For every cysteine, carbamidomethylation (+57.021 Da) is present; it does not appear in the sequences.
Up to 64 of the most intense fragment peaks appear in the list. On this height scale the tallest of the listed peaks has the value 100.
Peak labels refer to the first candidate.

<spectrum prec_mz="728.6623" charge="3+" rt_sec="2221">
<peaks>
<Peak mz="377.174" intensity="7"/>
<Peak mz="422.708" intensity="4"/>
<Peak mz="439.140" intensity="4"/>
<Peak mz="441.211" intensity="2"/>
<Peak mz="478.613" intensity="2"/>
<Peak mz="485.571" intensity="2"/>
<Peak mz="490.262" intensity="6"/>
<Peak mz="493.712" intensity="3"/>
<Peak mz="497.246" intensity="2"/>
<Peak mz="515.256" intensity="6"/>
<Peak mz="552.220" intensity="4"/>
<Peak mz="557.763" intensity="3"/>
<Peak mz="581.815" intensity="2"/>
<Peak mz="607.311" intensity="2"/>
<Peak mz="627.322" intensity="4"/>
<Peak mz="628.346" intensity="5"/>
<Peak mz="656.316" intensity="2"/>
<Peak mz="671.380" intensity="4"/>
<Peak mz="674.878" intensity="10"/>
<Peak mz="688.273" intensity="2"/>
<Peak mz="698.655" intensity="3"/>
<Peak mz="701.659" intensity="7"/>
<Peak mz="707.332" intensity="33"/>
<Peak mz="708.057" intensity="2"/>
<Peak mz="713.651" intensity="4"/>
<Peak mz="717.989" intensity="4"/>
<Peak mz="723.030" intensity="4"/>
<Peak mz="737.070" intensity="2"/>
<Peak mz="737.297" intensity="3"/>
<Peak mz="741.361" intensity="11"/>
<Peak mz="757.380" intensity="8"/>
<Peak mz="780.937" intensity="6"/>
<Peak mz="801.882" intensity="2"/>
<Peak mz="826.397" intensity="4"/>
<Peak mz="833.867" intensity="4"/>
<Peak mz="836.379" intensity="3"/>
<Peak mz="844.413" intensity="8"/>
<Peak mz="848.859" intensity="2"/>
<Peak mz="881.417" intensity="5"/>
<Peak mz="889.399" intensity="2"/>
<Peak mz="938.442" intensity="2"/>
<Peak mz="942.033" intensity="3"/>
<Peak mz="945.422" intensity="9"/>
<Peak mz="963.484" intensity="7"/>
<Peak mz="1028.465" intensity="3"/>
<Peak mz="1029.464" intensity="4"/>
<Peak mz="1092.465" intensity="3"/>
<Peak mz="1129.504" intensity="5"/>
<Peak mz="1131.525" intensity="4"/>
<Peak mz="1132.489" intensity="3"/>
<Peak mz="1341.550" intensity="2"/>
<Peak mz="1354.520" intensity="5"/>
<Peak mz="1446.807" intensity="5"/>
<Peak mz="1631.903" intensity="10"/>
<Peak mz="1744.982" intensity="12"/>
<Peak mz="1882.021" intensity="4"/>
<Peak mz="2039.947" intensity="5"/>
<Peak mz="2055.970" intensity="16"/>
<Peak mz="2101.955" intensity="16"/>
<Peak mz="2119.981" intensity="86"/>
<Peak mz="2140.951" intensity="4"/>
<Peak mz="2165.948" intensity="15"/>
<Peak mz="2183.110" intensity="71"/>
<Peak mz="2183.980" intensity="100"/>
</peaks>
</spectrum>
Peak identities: 377.174 = y3 +SDR | 490.262 = y4 +L | 627.322 = y5 +H | 741.361 = y6 +N | 945.422 = y8 +GM[Oxidation] | 1092.465 = y9 +M[Oxidation] | 515.256 = b5 | 628.346 = b6 +L | 757.380 = b7 +E | 844.413 = b8 +S | 422.708 = b8^2+ | 881.417 = y8-CH4SO | 1129.504 = y10-CH4SO | 441.211 = b4-NH3 | 497.246 = b5-H2O | 826.397 = b8-H2O | 707.332 = parent-CH4SO^3+ | 2183.980 = parent
Possible sequences:
- RAETGLESFTM[Oxidation]GM[Oxidation]NHLSDR (prob. 0.90)
Modifications: oxidation on M11 and oxidation on M13 | Molecular formula: C88H142N28O33S2 | Calculated mass: 2182.9736 Da | Intensity explained: 38% | Precursor neutral mass: 2182.965 Da | Order not fixed by the main ion series: R1-G5, F9-T10, G12-M13, S17-R19

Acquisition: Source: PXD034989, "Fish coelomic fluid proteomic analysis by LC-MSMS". Enzyme used for proteolysis: trypsin. Spectrometer: timsTOF Pro.